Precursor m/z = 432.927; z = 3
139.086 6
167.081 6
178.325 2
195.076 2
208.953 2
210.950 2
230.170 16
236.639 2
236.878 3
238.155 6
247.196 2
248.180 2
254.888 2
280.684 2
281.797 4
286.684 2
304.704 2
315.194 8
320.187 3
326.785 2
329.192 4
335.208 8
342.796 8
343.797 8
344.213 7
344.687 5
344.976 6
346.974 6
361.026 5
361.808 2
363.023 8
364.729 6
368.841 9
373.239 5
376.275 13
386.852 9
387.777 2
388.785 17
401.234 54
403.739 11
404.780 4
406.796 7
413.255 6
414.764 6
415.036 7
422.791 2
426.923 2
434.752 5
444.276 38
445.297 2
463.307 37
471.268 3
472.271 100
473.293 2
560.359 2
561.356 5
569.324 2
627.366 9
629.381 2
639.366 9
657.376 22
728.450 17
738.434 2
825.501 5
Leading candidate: [+229.1629]-NGAPVS[-18.0106]PSK[+229.1629] 90%
Formula: C52[13C]8H99N13[15N]2O16; Matched intensity: 60%; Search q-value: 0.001; Precursor neutral mass: 1295.759 Da
Fragment assignments:
139.086,S[-18.0106]P-CO internal
167.081,S[-18.0106]P internal
230.170,cleaved tag
280.684,y3²⁺
315.194,y4²⁺
344.213,b1
364.729,y5²⁺
373.239,a2
376.275,y1
401.234,b2
413.255,y6²⁺
426.923,p-H2O³⁺
444.276,a3
445.297,y2-H2O
463.307,y2
472.271,b3
560.359,y3
569.324,b4
629.381,y4
728.450,y5
825.501,y6

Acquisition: Sample: Mus musculus. The sample: strain: C57BL/6J; material: quadriceps muscle; extract: TiO2 phosphopeptide enrichment (acetyl-lysine flow-through); sex: female; mixed groups: young, aged, aged + Corylin, pooled reference. The digest was prepared with trypsin. Which instrument? Orbitrap Fusion Lumos.